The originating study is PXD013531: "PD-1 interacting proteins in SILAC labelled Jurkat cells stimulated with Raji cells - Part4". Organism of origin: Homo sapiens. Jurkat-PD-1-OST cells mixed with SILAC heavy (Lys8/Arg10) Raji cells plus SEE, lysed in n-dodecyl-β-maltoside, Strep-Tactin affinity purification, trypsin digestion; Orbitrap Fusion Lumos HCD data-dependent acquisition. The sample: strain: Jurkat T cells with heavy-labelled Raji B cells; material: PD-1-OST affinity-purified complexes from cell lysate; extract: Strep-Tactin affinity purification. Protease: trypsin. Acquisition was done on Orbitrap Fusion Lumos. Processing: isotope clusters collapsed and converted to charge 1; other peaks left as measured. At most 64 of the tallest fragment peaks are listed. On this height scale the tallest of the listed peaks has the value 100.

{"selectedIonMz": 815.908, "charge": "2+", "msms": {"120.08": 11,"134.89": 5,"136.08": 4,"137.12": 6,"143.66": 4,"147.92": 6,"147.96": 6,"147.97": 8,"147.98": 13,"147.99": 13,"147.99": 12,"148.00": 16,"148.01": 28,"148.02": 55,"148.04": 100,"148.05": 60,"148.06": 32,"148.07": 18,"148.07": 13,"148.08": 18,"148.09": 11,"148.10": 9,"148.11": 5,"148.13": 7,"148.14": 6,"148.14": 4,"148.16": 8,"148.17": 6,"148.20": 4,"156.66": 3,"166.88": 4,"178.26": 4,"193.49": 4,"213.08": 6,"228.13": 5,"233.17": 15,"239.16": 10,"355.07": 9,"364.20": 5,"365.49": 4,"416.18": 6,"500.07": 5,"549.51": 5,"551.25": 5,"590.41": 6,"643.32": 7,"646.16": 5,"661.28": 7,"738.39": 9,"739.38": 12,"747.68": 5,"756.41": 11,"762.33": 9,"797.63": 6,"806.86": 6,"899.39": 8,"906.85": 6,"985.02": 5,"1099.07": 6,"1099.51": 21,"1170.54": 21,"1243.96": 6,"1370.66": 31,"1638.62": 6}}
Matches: {"FISLASLEYSDYSK[+8.0142]": 0.60}
Neutral mass: 1629.801 Da
Annotated peaks: F immonium at 120.08, Y immonium at 136.08, y1-H2O at 137.12, a2 at 233.17, y7 at 899.39, y9 at 1099.51, y10 at 1170.54, y12 at 1370.66